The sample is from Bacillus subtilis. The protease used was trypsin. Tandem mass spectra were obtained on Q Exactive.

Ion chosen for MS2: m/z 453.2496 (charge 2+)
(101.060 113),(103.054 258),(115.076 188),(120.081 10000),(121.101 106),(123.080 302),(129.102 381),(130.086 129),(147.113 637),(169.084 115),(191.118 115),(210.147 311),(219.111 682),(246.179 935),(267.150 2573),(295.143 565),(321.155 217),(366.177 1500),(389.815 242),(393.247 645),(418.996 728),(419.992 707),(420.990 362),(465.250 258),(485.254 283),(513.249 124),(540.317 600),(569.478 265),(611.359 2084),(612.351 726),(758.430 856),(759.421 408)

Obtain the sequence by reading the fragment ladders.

The precursor sits at m/z 453.2496 with charge 2+, so the neutral mass is 904.485 Da.

y series, C-terminal residue first, counted from water plus a proton (19.018):
y1 147.113: +128.095 = K
y2 246.179: +99.066 = V
y3 393.247: +147.068 = F
y4 540.317: +147.070 = F
y5 611.359: +71.042 = A
y6 758.430: +147.071 = F
Step from the final y ion to the whole peptide (MH+): 147.06 = F

b ladder, starting at 1.007 for a proton, read from the N-terminus:
b2 295.143: +294.136 = possibly F + F
b3 366.177: +71.034 = A
b4 513.249: +147.072 = F
Taking water and the last b ion from MH+ leaves 374.23 = a gap, not read here

Spectrum assigned to FFAFFVK (calc. 904.485 Da).

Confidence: near certain
What each peak is: 120.081 [F immonium], 129.102 [y1-H2O], 130.086 [y1-NH3], 147.113 [y1], 191.118 [int(FA-CO)], 219.111 [int(FA)], 246.179 [y2], 267.150 [a2], 295.143 [b2], 366.177 [b3], 393.247 [y3], 465.250 [int(AFFV)], 485.254 [a4], 513.249 [b4], 540.317 [y4], 611.359 [y5], 758.430 [y6]